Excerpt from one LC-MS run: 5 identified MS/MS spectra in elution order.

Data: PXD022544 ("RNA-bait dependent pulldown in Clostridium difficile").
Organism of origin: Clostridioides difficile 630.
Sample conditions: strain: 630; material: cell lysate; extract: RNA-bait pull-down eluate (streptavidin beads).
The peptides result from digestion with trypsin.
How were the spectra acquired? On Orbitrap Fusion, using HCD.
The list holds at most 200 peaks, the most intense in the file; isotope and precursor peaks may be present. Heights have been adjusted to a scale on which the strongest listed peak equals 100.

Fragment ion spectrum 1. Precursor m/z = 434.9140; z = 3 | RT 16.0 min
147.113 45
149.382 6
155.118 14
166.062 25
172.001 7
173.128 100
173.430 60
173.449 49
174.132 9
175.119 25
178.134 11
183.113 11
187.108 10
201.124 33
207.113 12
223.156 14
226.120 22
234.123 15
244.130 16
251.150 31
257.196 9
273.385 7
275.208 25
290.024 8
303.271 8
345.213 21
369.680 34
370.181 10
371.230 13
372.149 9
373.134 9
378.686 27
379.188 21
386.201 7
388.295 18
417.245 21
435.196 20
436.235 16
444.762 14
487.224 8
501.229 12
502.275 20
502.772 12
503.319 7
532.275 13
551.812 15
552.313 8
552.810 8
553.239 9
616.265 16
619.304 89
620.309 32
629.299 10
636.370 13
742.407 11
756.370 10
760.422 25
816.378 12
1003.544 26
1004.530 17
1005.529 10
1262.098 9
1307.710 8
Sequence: VTVDKEQDIKK
Match confidence: confident, 99%
Modifications: none
Protein match: Dihydrolipoyl dehydrogenase (acoL, Q18CC1)
Fragment matches:
m/z 147.113: y1
m/z 173.128: a2
m/z 174.132: a2 isotope
m/z 183.113: b2-H2O
m/z 201.124: b2
m/z 257.196: y2-H2O
m/z 275.208: y2
m/z 373.134: EQD internal
m/z 388.295: y3
m/z 444.762: y7++
m/z 501.229: DKEQ internal
m/z 502.275: y8++
m/z 503.319: y4
m/z 551.812: y9++
m/z 552.313: y9++ isotope
m/z 552.810: y9++ 2nd isotope
m/z 742.407: y6-H2O
m/z 760.422: y6
m/z 1003.544: y8

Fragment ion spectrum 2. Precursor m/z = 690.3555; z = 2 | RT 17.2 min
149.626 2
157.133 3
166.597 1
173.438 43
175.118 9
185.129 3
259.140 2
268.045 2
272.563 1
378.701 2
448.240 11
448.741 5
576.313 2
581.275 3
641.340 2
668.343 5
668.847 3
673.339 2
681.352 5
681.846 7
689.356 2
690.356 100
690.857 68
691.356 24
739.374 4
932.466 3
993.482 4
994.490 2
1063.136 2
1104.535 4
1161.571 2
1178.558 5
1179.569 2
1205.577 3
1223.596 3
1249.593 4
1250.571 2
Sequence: IAGQDRYQTATR
Match confidence: confident, 99%
Modifications: none
Protein match: Cell wall protein cwp22 (cwp22, Q183E7)
Fragment matches:
m/z 157.133: a2
m/z 175.118: y1
m/z 185.129: b2
m/z 259.140: y2-NH3
m/z 448.240: y7++
m/z 448.741: y7++ isotope
m/z 576.313: y5
m/z 641.340: b6
m/z 681.352: precursor-H2O++
m/z 681.846: precursor-NH3++
m/z 690.356: precursor++
m/z 690.857: precursor++ isotope
m/z 691.356: precursor++ 2nd isotope
m/z 739.374: y6
m/z 932.466: b8
m/z 993.482: y8-NH3
m/z 994.490: y8-NH3 isotope
m/z 1104.535: b10
m/z 1178.558: y10-NH3
m/z 1179.569: y10-NH3 isotope
m/z 1205.577: b11
m/z 1249.593: y11-NH3

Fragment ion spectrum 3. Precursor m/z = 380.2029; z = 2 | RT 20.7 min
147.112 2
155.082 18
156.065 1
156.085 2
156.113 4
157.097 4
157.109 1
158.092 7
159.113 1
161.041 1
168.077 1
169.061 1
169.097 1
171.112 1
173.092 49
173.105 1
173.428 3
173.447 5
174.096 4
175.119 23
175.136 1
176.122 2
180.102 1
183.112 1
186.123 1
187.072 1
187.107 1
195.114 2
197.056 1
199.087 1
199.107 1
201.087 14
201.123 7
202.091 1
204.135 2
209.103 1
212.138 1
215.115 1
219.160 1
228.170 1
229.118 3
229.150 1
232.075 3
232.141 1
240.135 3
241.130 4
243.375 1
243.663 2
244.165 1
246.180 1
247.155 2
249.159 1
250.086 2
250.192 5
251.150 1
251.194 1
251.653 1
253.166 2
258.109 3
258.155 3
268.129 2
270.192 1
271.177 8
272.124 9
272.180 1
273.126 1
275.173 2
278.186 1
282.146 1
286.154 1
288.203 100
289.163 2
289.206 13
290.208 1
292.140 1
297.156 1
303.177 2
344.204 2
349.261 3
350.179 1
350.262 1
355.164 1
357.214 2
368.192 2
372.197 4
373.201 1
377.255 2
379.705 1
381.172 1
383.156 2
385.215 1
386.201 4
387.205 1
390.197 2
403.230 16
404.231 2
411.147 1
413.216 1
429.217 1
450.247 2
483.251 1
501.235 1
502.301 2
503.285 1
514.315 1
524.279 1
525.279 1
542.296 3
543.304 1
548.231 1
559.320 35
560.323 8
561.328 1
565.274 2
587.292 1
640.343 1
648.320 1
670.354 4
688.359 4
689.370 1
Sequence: AEGVDLR
Match confidence: confident, 99%
Modifications: none
Protein match: Chaperone protein DnaK (dnaK, Q182E8)
Fragment matches:
m/z 157.097: GV internal
m/z 157.109: y1-H2O
m/z 158.092: y1-NH3
m/z 169.061: EG-H2O internal
m/z 173.092: a2
m/z 175.119: y1
m/z 176.122: y1 isotope
m/z 187.072: EG internal
m/z 201.087: b2
m/z 201.123: DL-CO internal
m/z 202.091: b2 isotope
m/z 229.118: DL internal
m/z 258.109: b3
m/z 270.192: y2-H2O
m/z 271.177: y2-NH3
m/z 272.124: GVD internal
m/z 272.180: y2-NH3 isotope
m/z 273.126: GVD internal isotope
m/z 288.203: y2
m/z 289.206: y2 isotope
m/z 290.208: y2 2nd isotope
m/z 385.215: y3-H2O
m/z 386.201: y3-NH3
m/z 387.205: y3-NH3 isotope
m/z 403.230: y3
m/z 404.231: y3 isotope
m/z 502.301: y4
m/z 542.296: y5-NH3
m/z 543.304: y5-NH3 isotope
m/z 559.320: y5
m/z 560.323: y5 isotope
m/z 561.328: y5 2nd isotope
m/z 670.354: y6-H2O
m/z 688.359: y6
Probably co-isolated: TRNIGIM[Oxidation]AHIDAGK [z=4] - y1 147.112, y2 204.135, b2 258.155, y3 275.173, b3 372.197, y4 390.197, y5 503.285, y6 640.343

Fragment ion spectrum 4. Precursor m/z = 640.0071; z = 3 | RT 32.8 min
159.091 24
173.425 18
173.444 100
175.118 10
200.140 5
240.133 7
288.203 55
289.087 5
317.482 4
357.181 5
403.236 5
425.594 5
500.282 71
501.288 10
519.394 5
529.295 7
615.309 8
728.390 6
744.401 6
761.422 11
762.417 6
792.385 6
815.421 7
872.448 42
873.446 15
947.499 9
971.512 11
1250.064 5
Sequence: IKENLYWVGSLDPDLR
Match confidence: confident, 99%
Modifications: none
Protein match: Oxidoreductase (CD630_16230, Q186H7)
Fragment matches:
m/z 159.091: Imm-W
m/z 175.118: y1
m/z 288.203: y2
m/z 403.236: y3
m/z 500.282: y4
m/z 501.288: y4 isotope
m/z 615.309: y5
m/z 728.390: y6
m/z 744.401: b6-NH3
m/z 761.422: b6
m/z 815.421: y7
m/z 872.448: y8
m/z 873.446: y8 isotope
m/z 947.499: b7
m/z 971.512: y9

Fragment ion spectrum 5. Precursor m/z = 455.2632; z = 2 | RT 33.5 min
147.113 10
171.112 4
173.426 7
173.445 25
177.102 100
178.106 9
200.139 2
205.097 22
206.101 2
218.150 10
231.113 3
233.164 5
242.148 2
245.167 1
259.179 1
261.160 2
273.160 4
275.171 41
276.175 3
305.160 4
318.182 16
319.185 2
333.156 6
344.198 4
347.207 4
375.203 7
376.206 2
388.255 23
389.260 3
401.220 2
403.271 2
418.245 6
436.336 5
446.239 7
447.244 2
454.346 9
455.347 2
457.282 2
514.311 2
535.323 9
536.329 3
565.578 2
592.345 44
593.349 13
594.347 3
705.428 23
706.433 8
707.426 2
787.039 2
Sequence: GFLGFIGAK
Match confidence: confident, 99%
Modifications: none
Protein match: RNA-binding protein KhpB (jag, Q181S9)
Fragment matches:
m/z 147.113: y1
m/z 171.112: LG internal
m/z 177.102: a2
m/z 178.106: a2 isotope
m/z 200.139: y2-H2O
m/z 205.097: b2
m/z 206.101: b2 isotope
m/z 218.150: y2
m/z 233.164: FL-CO internal
m/z 242.148: IGA internal
m/z 261.160: FL internal
m/z 275.171: y3
m/z 276.175: y3 isotope
m/z 318.182: b3
m/z 319.185: b3 isotope
m/z 347.207: a4
m/z 375.203: b4
m/z 376.206: b4 isotope
m/z 388.255: y4
m/z 389.260: y4 isotope
m/z 535.323: y5
m/z 536.329: y5 isotope
m/z 592.345: y6
m/z 593.349: y6 isotope
m/z 594.347: y6 2nd isotope
m/z 705.428: y7
m/z 706.433: y7 isotope